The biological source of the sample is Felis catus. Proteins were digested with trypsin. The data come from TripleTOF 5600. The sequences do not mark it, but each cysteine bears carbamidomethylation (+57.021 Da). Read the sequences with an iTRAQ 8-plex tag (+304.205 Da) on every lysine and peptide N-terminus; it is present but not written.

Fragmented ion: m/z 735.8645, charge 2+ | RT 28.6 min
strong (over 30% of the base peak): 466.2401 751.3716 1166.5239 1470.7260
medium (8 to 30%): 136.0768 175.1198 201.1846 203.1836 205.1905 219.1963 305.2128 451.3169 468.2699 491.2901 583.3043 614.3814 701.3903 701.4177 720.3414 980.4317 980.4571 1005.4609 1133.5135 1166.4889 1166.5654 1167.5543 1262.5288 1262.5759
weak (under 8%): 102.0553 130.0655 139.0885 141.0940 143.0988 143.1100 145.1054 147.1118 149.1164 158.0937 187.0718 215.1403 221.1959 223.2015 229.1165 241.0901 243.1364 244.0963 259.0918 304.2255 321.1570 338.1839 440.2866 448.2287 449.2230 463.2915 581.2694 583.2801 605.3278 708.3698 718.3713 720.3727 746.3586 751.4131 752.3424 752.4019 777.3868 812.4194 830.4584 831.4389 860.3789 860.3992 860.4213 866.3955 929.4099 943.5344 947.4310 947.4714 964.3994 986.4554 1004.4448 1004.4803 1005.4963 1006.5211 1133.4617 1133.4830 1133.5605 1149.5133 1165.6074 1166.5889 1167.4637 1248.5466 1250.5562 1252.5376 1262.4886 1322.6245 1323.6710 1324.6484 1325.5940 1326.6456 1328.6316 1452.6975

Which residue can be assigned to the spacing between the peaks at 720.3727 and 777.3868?
The difference is 57.0141, which corresponds to glycine (G), residue mass 57.0215.

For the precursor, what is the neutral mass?
The calculation (m/z − 1.00728) × 2 returns 1469.714 Da.

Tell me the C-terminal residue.
Arginine (R).

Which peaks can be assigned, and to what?
175.1198: y1 | 338.1839: y2 | 466.2401: y3 | 581.2694: y4 | 751.3716: y6 | 866.3955: y7 | 980.4317: y8 | 491.2901: b1 | 605.3278: b2 | 720.3727: b3 | 777.3868: b4 | 1005.4963: b6 | 1133.5605: b7 | 158.0937: y1-NH3 | 321.1570: y2-NH3 | 448.2287: y3-H2O | 449.2230: y3-NH3 | 463.2915: a1 | 1470.7260: precursor | 136.0768: Imm-Y | 305.2128: cleaved tag

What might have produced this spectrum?
  WNDGLDQYR	0.99

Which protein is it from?
Uncharacterized protein (PAPSS1, A0ABI7ZHP6), residues 425 to 433 (not unique: other genes encoding it, 1).

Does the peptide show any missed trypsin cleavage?
None present.

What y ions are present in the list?
y1, y2, y3, y4, y6, y7 and y8.